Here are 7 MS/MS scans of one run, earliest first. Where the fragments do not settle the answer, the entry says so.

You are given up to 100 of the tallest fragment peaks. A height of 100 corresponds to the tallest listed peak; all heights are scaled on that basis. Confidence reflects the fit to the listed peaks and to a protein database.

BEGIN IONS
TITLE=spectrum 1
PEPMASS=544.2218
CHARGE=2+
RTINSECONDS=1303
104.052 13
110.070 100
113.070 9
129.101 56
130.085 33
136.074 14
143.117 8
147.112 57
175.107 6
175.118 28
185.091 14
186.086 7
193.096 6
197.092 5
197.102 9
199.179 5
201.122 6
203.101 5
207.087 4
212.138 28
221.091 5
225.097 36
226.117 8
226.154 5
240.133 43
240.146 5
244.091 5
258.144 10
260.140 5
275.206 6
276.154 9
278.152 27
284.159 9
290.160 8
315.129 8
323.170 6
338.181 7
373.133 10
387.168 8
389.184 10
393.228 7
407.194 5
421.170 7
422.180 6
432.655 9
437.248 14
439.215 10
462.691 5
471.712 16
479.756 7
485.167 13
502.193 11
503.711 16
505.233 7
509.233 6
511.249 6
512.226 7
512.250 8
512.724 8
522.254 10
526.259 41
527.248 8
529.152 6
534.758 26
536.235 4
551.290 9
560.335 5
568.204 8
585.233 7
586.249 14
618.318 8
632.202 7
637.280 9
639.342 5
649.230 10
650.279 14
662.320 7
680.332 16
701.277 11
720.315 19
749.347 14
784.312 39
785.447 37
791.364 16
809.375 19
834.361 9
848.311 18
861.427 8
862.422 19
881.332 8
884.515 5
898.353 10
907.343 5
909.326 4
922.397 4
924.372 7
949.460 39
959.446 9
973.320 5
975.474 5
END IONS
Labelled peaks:
* 147.112 = y1
* 276.154 = y2
* 439.215 = y3
* 586.249 = y4
* 701.277 = y5
* 387.168 = b3
* 502.193 = b4
* 649.230 = b5
* 129.101 = y1-H2O
* 130.085 = y1-NH3
* 258.144 = y2-H2O
* 522.254 = y4-CH4SO
* 637.280 = y5-CH4SO
* 485.167 = b4-NH3
* 585.233 = b5-CH4SO
* 632.202 = b5-NH3
* 512.226 = parent-CH4SO^2
* 104.052 = Imm-M
* 136.074 = Imm-Y
* 512.724 = parent-CH4SO^2 iso1
Likeliest peptide: [Acetyl]-VNMDM[Oxidation]YEK (confidence 85%) / none of these (confidence 15%)
Protein: Nicotinate-nucleotide adenylyltransferase (Fjoh_2441, A5FH54) | Taxon: Flavobacterium johnsoniae | Order taken from the database: V1-M3

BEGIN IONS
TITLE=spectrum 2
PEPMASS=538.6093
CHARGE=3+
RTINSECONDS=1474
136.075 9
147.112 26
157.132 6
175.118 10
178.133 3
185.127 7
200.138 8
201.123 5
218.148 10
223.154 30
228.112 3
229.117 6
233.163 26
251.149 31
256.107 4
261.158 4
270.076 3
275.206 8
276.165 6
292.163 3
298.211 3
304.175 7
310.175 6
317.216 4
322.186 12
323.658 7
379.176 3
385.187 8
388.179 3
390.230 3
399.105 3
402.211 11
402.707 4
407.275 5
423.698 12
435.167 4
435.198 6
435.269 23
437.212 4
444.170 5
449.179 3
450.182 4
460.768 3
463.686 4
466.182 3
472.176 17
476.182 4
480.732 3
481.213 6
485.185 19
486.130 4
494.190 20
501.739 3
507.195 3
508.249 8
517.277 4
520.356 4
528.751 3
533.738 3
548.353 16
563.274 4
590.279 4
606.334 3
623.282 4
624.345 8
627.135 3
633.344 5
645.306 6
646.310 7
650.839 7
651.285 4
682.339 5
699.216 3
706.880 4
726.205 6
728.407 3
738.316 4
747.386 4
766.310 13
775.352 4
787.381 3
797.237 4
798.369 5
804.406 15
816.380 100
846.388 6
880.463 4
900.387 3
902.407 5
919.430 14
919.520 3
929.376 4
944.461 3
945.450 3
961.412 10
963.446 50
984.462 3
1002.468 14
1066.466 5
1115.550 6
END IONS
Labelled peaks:
* 147.112 = y1
* 218.148 = y2
* 633.344 = y5
* 747.386 = y6
* 804.406 = y7
* 402.707 = y7^2
* 919.430 = y8
* 1066.466 = y9
* 533.738 = y9^2
* 590.279 = y10^2
* 682.339 = y12^2
* 251.149 = b2
* 322.186 = b3
* 435.269 = b4
* 548.353 = b5
* 200.138 = y2-H2O
* 201.123 = y2-NH3
* 402.211 = y3-H2O
* 787.381 = y7-NH3
* 902.407 = y8-NH3
* 1002.468 = y9-CH4SO
* 501.739 = y9-CH4SO^2
* 1115.550 = y10-CH4SO
* 304.175 = b3-H2O
* 223.154 = a2
* 407.275 = a4
* 520.356 = a5
* 517.277 = parent-CH4SO^3
* 298.211 = internal LAI
Likeliest peptide: HLAIIM[Oxidation]DGNGRW[Oxidation]AK (confidence 70%) / none of these (confidence 30%)

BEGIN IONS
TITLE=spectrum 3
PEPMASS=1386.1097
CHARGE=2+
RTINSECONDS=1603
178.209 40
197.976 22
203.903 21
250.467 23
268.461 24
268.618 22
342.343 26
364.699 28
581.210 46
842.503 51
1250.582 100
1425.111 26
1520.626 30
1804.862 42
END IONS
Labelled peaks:
* 581.210 = y5
* 1520.626 = y13
* 1250.582 = b10
Likeliest peptide: FHELSEHRVDPIC[Carbamidomethyl]EHFGVC[Carbamidomethyl]GGC[Carbamidomethyl]K picked at isotope +1 (confidence 60%) / none of these (confidence 40%)

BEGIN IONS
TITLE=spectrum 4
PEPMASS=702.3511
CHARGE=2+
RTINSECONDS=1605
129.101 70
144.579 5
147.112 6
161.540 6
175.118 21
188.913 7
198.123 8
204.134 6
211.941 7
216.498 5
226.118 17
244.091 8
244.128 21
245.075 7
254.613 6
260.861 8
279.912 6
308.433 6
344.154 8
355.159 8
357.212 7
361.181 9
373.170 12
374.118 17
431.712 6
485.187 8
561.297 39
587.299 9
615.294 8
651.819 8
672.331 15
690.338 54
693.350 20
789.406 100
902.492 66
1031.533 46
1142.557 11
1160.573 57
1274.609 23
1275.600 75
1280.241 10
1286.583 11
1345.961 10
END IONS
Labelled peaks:
* 175.118 = y1
* 361.181 = y3
* 561.297 = y5
* 690.338 = y6
* 789.406 = y7
* 902.492 = y8
* 1031.533 = y9
* 1160.573 = y10
* 1275.600 = y11
* 244.128 = b2
* 373.170 = b3
* 615.294 = b5
* 344.154 = y3-NH3
* 672.331 = y6-H2O
* 1142.557 = y10-H2O
* 226.118 = b2-H2O
* 355.159 = b3-H2O
* 485.187 = b4-NH3
* 587.299 = a5
* 693.350 = parent-H2O^2
* 245.075 = internal N[Deamidated]E
* 374.118 = internal N[Deamidated]EE
Likeliest peptide: KN[Deamidated]EEIVESLGER (confidence 99%)
Protein: DNA-directed RNA polymerase subunit beta' (rpoC, A5FIJ4) | Taxon: Flavobacterium johnsoniae | Order taken from the database: S8-L9, G10-E11

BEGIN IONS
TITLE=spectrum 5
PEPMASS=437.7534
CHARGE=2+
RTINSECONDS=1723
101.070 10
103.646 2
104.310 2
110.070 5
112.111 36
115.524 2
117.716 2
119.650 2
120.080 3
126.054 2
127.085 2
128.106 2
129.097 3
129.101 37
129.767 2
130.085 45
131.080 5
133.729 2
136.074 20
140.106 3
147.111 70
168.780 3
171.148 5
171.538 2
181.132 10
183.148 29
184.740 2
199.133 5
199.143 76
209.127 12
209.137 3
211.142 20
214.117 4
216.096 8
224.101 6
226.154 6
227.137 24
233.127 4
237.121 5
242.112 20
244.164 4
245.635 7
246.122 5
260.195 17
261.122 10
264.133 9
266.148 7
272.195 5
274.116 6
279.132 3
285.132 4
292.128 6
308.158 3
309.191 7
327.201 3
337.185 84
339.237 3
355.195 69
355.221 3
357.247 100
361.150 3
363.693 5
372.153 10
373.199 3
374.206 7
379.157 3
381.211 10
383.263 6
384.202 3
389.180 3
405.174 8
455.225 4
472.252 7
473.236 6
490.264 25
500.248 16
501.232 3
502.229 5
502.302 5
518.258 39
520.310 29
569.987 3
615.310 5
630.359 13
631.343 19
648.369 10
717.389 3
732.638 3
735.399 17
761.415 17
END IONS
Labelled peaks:
* 147.111 = y1
* 260.195 = y2
* 357.247 = y3
* 520.310 = y4
* 648.369 = y5
* 735.399 = y6
* 140.106 = b1
* 227.137 = b2
* 355.195 = b3
* 518.258 = b4
* 615.310 = b5
* 129.101 = y1-H2O
* 130.085 = y1-NH3
* 339.237 = y3-H2O
* 502.302 = y4-H2O
* 631.343 = y5-NH3
* 717.389 = y6-H2O
* 209.127 = b2-H2O
* 337.185 = b3-H2O
* 500.248 = b4-H2O
* 501.232 = b4-NH3
* 112.111 = a1
* 199.143 = a2
* 327.201 = a3
* 490.264 = a4
* 183.148 = internal PI-CO
* 211.142 = internal PI
* 216.096 = internal SQ
* 233.127 = internal YP-CO
* 261.122 = internal YP
* 264.133 = internal QY-CO
* 292.128 = internal QY
* 361.150 = internal SQY-H2O
* 374.206 = internal YPI
* 379.157 = internal SQY
* 389.180 = internal QYP
* 101.070 = Imm-Q
* 136.074 = Imm-Y
Likeliest peptide: [Delta:H(2)C(2)]-LSQYPIK (confidence 90%)
Protein: Fumarate hydratase class I (Fjoh_0881, A5FLK6) | Taxon: Flavobacterium johnsoniae | Order taken from the database: none

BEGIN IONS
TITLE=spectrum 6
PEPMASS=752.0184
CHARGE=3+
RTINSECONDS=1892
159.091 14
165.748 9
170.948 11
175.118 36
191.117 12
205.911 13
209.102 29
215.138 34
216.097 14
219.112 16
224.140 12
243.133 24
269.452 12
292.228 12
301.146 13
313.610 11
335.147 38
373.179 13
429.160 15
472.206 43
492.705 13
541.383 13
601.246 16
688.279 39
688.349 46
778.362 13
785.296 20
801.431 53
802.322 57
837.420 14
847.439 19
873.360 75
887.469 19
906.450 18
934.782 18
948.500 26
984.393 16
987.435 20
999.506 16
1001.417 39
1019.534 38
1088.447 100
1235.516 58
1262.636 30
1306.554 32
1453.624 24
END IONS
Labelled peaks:
* 175.118 = y1
* 335.147 = y2
* 472.206 = y3
* 601.246 = y4
* 688.279 = y5
* 802.322 = y6
* 873.360 = y7
* 1001.417 = y8
* 1088.447 = y9
* 1235.516 = y10
* 1306.554 = y11
* 1453.624 = y12
* 688.349 = b6
* 801.431 = b7
* 948.500 = b8
* 1019.534 = b9
* 785.296 = y6-NH3
* 984.393 = y8-NH3
* 191.117 = internal FA-CO
* 215.138 = internal LT
* 216.097 = internal SQ
* 219.112 = internal FA
Likeliest peptide: KLTDSE[Methyl]IFAFSQANSEHC[Carbamidomethyl]R (confidence 80%) / KLTD[Methyl]SEIFAFSQANSEHC[Carbamidomethyl]R (confidence 5%)
Protein: Phosphoribosylformylglycinamidine synthase (purL, A5FAQ1) | Taxon: Flavobacterium johnsoniae

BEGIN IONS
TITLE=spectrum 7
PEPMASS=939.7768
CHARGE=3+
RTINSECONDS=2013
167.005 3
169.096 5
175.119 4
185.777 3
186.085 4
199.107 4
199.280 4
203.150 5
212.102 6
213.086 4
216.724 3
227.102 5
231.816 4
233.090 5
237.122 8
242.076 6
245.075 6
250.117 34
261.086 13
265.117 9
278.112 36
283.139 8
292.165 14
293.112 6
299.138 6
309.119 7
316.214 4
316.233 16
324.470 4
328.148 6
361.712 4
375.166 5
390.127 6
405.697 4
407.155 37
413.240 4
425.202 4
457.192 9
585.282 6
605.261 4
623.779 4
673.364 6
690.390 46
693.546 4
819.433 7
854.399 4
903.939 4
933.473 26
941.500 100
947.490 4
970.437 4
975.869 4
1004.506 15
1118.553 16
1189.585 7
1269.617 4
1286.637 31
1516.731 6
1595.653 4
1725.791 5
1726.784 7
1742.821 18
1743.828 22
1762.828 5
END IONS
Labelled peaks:
* 203.150 = y1
* 316.233 = y2
* 690.390 = y5
* 819.433 = y6
* 933.473 = y7
* 1004.506 = y8
* 1118.553 = y9
* 1189.585 = y10
* 1286.637 = y11
* 1516.731 = y13
* 1742.821 = y15
* 278.112 = b2
* 407.155 = b3
* 673.364 = y5-NH3
* 1269.617 = y11-NH3
* 1725.791 = y15-NH3
* 261.086 = b2-NH3
* 390.127 = b3-NH3
* 250.117 = a2
* 169.096 = internal PA
* 186.085 = internal AN
* 199.107 = internal PE-CO
* 212.102 = internal PN
* 227.102 = internal PE
* 237.122 = internal TY-CO
* 265.117 = internal TY
* 283.139 = internal PAN
* 292.165 = internal YK
* 293.112 = internal YE
* 328.148 = internal PET
* 375.166 = internal PNY
* 457.192 = internal PETE
* 1726.784 = y15-NH3 iso1
* 1743.828 = y15 iso1
Likeliest peptide: NYEITYYKPETEPANANEPNYIR[Dimethyl] (confidence 90%)
Protein: PKD domain containing protein (Fjoh_1873, A5FIR6) | Taxon: Flavobacterium johnsoniae | Order taken from the database: N1-Y2, I4-K8, P9-E10, T11-E12, P19-Y21

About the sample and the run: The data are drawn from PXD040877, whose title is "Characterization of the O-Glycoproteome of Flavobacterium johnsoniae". This sample is of Flavobacterium johnsoniae UW101 origin. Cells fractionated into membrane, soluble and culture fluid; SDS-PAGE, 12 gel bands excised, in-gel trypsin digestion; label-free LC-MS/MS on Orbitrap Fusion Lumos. Sample details: strain: UW101; material: soluble fraction; extract: SDS-PAGE gel bands, trypsin digest. The sample was digested using trypsin. The instrument in this experiment was Orbitrap Fusion Lumos.